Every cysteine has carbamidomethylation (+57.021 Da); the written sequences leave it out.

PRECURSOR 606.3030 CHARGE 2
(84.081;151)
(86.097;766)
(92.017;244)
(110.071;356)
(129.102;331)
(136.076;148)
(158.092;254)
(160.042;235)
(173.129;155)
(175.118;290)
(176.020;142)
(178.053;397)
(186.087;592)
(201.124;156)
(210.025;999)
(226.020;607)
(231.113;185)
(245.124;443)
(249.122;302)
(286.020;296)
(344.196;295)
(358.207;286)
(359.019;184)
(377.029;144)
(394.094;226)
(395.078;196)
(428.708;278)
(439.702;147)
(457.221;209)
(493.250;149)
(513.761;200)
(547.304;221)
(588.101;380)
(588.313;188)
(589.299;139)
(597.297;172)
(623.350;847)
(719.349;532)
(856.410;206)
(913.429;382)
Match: GQLGHGDMIQR
Est. probability: 99%
Lower-ranked matches: none in contention
Precursor error: +3.1 ppm; Explained intensity: 37%; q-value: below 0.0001
Assigned peaks: y1 (175.12), y4 (547.30), y6 (719.35), y7 (856.41), y7++ (428.71), y8 (913.43), y8++ (457.22), y9++ (513.76), b2 (186.09), b5 (493.25), a2 (158.09), precursor-H2O++ (597.30), imm. L/I (86.10), imm. H (110.07)

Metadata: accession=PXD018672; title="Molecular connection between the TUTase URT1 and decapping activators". The sample comes from Arabidopsis thaliana. The peptides result from digestion with trypsin.